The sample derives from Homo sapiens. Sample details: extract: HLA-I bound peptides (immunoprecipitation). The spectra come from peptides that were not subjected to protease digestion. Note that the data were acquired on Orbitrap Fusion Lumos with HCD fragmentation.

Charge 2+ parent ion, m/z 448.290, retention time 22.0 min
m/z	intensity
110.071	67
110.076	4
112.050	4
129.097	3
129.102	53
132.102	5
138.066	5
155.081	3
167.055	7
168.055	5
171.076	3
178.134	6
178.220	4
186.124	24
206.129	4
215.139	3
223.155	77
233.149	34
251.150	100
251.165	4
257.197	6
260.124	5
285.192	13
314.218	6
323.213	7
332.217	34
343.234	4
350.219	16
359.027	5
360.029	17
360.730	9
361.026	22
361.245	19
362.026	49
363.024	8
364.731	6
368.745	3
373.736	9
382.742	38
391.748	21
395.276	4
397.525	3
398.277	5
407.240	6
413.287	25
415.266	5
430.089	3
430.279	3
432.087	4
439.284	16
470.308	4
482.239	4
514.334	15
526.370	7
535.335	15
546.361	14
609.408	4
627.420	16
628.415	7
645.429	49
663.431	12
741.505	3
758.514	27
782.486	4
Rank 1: HLVGKKTL
Estimated confidence: 0.99
PTMs: none
Chemical formula: C41H74N12O10
Matched intensity: 67%
Bonds covered: 7 of 7
From protein: C4b-binding protein beta chain (C4BPB, P20851)
Protein's organism: Homo sapiens
Measured neutral mass: 894.565 Da
Residues whose order the peaks leave open: none
Matched peaks: y1 (132.102); y2 (233.149); y3 (361.245); y5 (546.361); y6 (645.429); y7 (758.514); b2 (251.150); b3 (350.219); b4 (407.240); b5 (535.335); b6 (663.431); b6++ (332.217); b7++ (382.742); y2-H2O (215.139); y3-H2O (343.234); y6-H2O (627.420); b7-H2O++ (373.736); a2 (223.155); precursor-H2O++ (439.284); int. GK (186.124); int. KK (257.197); int. VGK (285.192); int. GKK (314.218); int. LVGK (398.277); int. VGKK (413.287); int. GKKT (415.266); H immonium (110.071)